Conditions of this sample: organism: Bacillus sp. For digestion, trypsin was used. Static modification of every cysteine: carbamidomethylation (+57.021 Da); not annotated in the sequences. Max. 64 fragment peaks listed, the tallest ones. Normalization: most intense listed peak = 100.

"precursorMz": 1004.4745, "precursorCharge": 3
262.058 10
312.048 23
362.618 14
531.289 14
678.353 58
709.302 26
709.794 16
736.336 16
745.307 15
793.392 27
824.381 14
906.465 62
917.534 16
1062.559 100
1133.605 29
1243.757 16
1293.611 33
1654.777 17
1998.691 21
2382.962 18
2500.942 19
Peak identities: y5 at 531.29; y6 at 678.35; y7 at 793.39; y8 at 906.47; y10 at 1062.56; y11 at 1133.61; y12 at 1293.61; b14-H2O^2+ at 709.30
Leading candidate: APAM[Oxidation]M[Oxidation]AGHSLGEYSALVCAGVIDFADAVR
Reliability: fairly high
Chemical formula: C129H203N35O42S3
Precursor error: +1.0 ppm
Intensity explained: 62%
Backbone bonds with an ion: 7 of 28
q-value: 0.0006
Order taken from the database: A1-V17, G20-V21, A25-R29